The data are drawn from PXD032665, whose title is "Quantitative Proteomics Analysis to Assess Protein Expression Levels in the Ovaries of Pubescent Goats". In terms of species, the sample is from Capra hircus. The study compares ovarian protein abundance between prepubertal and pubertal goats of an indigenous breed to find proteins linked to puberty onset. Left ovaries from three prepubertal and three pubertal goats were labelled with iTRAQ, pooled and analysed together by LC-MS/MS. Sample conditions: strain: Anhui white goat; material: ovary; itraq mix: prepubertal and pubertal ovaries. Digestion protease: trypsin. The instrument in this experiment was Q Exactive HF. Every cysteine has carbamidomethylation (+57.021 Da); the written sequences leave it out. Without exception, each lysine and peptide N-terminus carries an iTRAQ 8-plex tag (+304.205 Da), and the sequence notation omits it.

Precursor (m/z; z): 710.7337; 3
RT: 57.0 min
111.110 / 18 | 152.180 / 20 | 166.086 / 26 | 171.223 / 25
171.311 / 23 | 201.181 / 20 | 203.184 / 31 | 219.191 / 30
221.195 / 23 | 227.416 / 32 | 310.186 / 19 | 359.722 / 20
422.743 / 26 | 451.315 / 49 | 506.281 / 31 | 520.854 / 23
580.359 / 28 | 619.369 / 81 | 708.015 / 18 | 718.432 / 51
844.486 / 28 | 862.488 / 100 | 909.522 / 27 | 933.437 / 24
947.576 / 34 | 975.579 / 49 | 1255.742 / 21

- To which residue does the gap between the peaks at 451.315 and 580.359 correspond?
  The separation is 129.044, consistent with glutamate (E) at residue mass 129.043.

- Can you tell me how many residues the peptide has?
  A total of 14 residues.

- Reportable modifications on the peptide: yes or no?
  Yes, record oxidation on M9.

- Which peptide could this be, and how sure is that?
  #1 SNLVSGLVM[Oxidation]SIEEK: 99%

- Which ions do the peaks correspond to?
  y1 (451.315) | b2 (506.281) | y2 (580.359) | b3 (619.369) | b4 (718.432) | b6-H2O (844.486) | b6 (862.488) | y5 (909.522) | a7 (947.576) | b7 (975.579)

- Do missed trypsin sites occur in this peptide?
  Missed cleavages: none.

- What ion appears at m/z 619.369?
  The annotation at m/z 619.369 is b3, which stands for the first 3 residues (SNL), charge 1+.

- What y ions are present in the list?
  y1, y2 and y5.

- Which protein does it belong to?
  Prenylcysteine oxidase 1 (A0A8C2P4F7), residues 347 to 360; it is shared, with other genes numbering 2.